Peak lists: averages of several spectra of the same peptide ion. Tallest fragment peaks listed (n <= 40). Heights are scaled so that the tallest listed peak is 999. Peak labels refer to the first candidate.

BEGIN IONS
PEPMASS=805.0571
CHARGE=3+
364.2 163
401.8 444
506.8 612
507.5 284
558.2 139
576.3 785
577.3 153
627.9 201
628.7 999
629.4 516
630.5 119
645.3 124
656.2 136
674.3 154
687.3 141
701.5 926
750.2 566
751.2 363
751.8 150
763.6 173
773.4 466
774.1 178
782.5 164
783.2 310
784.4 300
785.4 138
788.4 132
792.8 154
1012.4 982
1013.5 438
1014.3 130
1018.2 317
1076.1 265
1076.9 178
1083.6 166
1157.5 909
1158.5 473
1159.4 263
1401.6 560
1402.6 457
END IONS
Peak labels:
mz,ion
364.2,y3+
401.8,y7++
506.8,y9++
558.2,y5-H2O+
576.3,y5+
577.3,y5+ 13C
627.9,b11++
628.7,y11++
687.3,y6-H2O+
701.5,b12++
750.2,b13++
792.8,y14++
1012.4,y9+
1013.5,y9+ 13C
1076.1,y19++
1157.5,b10+ or y20++
1401.6,b12+
1402.6,b12+ 13C
Possible sequences:
  VYGEMLHVDIPFPIPEPDGC[+57.0215]K 90%
Mods: carbamidomethylation on C20 | Elemental formula: C110H165N25O32S2 | Theoretical neutral mass: 2412.1494 Da | Cleavages seen: 9 of 20

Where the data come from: The sample material stems from Gallus gallus. Ion dissociation was performed by CID. Fragments were measured at unit resolution, so match them within 0.5 m/z.